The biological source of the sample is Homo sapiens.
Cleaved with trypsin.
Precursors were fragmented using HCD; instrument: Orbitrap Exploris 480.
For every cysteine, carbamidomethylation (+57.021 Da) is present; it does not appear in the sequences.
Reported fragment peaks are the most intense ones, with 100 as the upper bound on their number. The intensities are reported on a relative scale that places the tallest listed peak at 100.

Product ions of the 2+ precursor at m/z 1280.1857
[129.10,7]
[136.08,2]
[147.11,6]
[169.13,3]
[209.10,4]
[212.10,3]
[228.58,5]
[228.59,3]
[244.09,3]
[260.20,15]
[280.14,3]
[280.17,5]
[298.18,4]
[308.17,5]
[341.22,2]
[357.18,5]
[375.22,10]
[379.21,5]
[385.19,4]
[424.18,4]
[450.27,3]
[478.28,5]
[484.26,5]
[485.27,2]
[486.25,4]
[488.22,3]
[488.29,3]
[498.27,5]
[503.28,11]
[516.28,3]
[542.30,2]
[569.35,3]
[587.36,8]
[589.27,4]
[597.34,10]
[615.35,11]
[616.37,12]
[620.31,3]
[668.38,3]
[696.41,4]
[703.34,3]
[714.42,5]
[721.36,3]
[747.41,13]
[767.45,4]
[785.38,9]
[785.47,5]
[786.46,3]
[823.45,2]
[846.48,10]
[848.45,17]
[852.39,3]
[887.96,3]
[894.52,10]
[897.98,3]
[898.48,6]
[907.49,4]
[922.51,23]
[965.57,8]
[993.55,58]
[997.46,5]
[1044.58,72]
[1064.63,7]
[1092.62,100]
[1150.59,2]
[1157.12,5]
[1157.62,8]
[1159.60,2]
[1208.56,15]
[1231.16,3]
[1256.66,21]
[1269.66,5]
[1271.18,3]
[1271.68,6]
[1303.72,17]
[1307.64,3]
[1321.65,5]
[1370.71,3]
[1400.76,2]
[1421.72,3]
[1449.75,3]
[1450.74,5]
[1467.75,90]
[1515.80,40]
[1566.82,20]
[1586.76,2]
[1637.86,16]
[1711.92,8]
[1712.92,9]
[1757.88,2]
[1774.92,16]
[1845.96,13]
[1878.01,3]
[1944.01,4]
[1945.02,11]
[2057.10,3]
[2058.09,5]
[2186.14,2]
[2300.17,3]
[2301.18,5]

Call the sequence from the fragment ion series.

For precursor m/z 1280.1857 and charge 2+: neutral mass 2558.357 Da.

The y ladder begins at 19.018 (water plus a proton) and is read from the C-terminus:
y1 147.11: +128.09 = K
y2 260.20: +113.09 = L/I
y3 375.22: +115.02 = D
y4 503.28: +128.06 = Q
y5 616.37: +113.09 = L/I
y6 747.41: +131.04 = M
y7 848.45: +101.04 = T
y9 1044.58: +196.13 = perhaps P + V (order unknown)
y10 1159.60: +115.02 = D
y11 1256.66: +97.06 = P
y12 1370.71: +114.05 = N
y13 1467.75: +97.04 = P
y14 1566.82: +99.07 = V
y15 1637.86: +71.04 = A
y16 1774.92: +137.06 = H
y17 1845.96: +71.04 = A
y18 1945.02: +99.06 = V
What remains between the final y ion and the whole peptide (MH+)? 614.34 = a gap, not read here

Series: b; read from: N-terminus; start: a proton (1.007):
b ion 615.35: +614.34 = a gap, not read here
b ion 714.42: +99.07 = V
b ion 922.51: +208.09 = perhaps A + H (order unknown)
b ion 993.55: +71.04 = A
b ion 1092.62: +99.07 = V
b ion 1303.72: +211.10 = perhaps N + P (order unknown)
b ion 1400.76: +97.04 = P
b ion 1515.80: +115.04 = D
b ion 1711.92: +196.12 = perhaps P + V (order unknown)
b ion 1944.01: +232.09 = perhaps M + T (order unknown)
b ion 2057.10: +113.09 = L/I
b ion 2300.17: +243.07 = perhaps D + Q, or E + N (order unknown)
Between the last b ion and the whole peptide (MH+ - H2O): 241.18 = perhaps K + L/I (order unknown)

Putting the steps together: [614.34 Da]VAHAVPNPD[196.12 Da]TMLQDLK. This is not a full sequence. L is written for L/I.

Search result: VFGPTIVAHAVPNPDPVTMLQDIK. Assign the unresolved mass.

- VFGPTI: calculated 614.343, observed 614.34
- PV: calculated 196.121, observed 196.12
Total: 2558.357 Da calculated, 2558.357 Da from the precursor.

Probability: 99%
Peak annotations: 129.10 is y(1)-H2O+, 147.11 is y(1)+, 209.10 is internal AH, 212.10 is internal PN, 244.09 is internal QD, 260.20 is y(2)+, 280.14 is internal AHA, 280.17 is internal PVT-H2O, 298.18 is internal PVT, 308.17 is internal VAH, 357.18 is internal LQD, 375.22 is y(3)+, 379.21 is internal VAHA, 424.18 is internal PNPD, 484.26 is b(5)-H2O+, 485.27 is y(4)-H2O+, 486.25 is y(4)-NH3+, 488.22 is internal MLQD, 503.28 is y(4)+, 542.30 is internal PVTML, 587.36 is a(6)+, 597.34 is b(6)-H2O+, 615.35 is b(6)+, 616.37 is y(5)+, 620.31 is internal PNPDPV, 696.41 is b(7)-H2O+, 714.42 is b(7)+, 747.41 is y(6)+, 767.45 is b(8)-H2O+, 848.45 is y(7)+, 887.96 is y(16)++, 894.52 is a(9)+, 897.98 is b(18)-H2O++, 898.48 is b(18)-NH3++, 922.51 is b(9)+, 993.55 is b(10)+, 1044.58 is y(9)+, 1064.63 is a(11)+, 1092.62 is b(11)+, 1150.59 is b(22)++, 1157.12 is y(22)++, 1157.62 is y(22)++ 13C, 1159.60 is y(10)+, 1256.66 is y(11)+, 1271.18 is prec-H2O++, 1271.68 is prec-NH3++, 1303.72 is b(13)+, 1370.71 is y(12)+, 1400.76 is b(14)+, 1449.75 is y(13)-H2O+, 1450.74 is y(13)-NH3+, 1467.75 is y(13)+, 1515.80 is b(15)+, 1566.82 is y(14)+, 1637.86 is y(15)+, 1711.92 is b(17)+, 1712.92 is b(17)+ 13C, 1757.88 is y(16)-NH3+, 1774.92 is y(16)+, 1845.96 is y(17)+, 1944.01 is b(19)+, 1945.02 is y(18)+, 2057.10 is b(20)+, 2058.09 is b(20)+ 13C, 2300.17 is b(22)+, 2301.18 is b(22)+ 13C